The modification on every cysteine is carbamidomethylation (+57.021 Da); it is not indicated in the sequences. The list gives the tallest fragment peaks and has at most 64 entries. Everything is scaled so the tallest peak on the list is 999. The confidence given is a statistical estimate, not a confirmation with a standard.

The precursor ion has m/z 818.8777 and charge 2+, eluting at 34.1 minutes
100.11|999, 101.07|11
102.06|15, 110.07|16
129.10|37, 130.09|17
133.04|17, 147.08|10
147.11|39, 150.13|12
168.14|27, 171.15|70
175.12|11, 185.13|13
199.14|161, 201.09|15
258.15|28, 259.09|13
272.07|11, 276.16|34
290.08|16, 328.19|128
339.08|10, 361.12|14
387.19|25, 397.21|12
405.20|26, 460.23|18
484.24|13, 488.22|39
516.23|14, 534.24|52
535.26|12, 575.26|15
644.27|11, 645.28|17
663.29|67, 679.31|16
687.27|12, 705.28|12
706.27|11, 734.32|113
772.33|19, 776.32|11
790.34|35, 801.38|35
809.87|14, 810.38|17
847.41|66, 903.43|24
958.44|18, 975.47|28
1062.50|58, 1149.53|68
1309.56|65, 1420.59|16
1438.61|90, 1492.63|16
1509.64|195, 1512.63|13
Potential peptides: unknown
Observed mass: 1635.741 Da

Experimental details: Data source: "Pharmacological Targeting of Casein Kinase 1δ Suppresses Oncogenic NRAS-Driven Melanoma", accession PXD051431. Sampled organism(s): Homo sapiens. Conditions of this sample: strain: SK-MEL-103; material: cells; treatment: bait: FLAG-S-NRAS Q61R; extract: tandem affinity purification (anti-FLAG then S-protein). Proteolysis was carried out with trypsin. Peptides were fragmented with HCD and the spectra were recorded on Q Exactive.